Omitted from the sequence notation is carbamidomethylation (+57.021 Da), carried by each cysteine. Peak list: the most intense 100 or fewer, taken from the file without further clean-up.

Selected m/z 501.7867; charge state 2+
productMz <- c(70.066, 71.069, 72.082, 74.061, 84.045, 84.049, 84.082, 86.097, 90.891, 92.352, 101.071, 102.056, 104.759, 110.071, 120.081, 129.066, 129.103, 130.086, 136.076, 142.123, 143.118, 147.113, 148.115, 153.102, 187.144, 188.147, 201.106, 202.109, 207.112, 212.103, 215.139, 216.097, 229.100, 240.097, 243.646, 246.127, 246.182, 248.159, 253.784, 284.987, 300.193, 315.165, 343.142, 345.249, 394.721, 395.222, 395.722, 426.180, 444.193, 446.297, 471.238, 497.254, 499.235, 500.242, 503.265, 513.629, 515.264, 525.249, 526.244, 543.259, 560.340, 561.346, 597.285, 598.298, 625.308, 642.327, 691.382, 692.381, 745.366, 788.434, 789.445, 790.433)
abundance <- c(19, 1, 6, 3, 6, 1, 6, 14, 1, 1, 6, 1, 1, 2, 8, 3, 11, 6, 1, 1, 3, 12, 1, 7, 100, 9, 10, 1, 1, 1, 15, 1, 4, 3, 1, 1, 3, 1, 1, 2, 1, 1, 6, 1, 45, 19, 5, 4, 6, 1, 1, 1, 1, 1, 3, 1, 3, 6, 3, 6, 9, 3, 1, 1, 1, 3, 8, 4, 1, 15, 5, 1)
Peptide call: TLPMNTVVK
Certainty: 99%
Modified residues: none
Calculated mass: 1001.5580 Da
Mass error: +0.9 ppm
Intensity explained: 81%
Bonds covered: 7 of 8
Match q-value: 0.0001
From protein: Endolytic peptidoglycan transglycosylase RlpA (rlpA, O26091)
Residues: 149-157
Taxon: Helicobacter pylori
Neutral mass: 1001.559 Da
Order not fixed by the main ion series: T1-L2
Marked peaks:
- Imm-P, 70.066
- Imm-P 13C, 71.069
- Imm-V, 72.082
- a(1), 74.061
- Imm-K-NH3, 84.082
- Imm-L/I, 86.097
- y(1)-H2O, 129.103
- y(1)-NH3, 130.086
- y(1), 147.113
- y(1) 13C, 148.115
- a(2), 187.144
- a(2) 13C, 188.147
- internal PM-CO, 201.106
- internal PM-CO 13C, 202.109
- b(2), 215.139
- internal NT, 216.097
- internal PM, 229.100
- y(2), 246.182
- internal TVV, 300.193
- internal NTV, 315.165
- internal PMN, 343.142
- y(3), 345.249
- y(7)²⁺, 394.721
- y(7)²⁺ 13C, 395.222
- y(7)²⁺ 13C2, 395.722
- internal PMNT, 444.193
- y(4), 446.297
- internal PMNTV, 543.259
- y(5), 560.340
- y(5) 13C, 561.346
- internal PMNTVV, 642.327
- y(6), 691.382
- y(6) 13C, 692.381
- y(7), 788.434

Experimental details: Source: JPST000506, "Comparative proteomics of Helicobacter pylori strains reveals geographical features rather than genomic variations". Sample conditions: organism: Helicobacter pylori. The digesting enzyme was trypsin.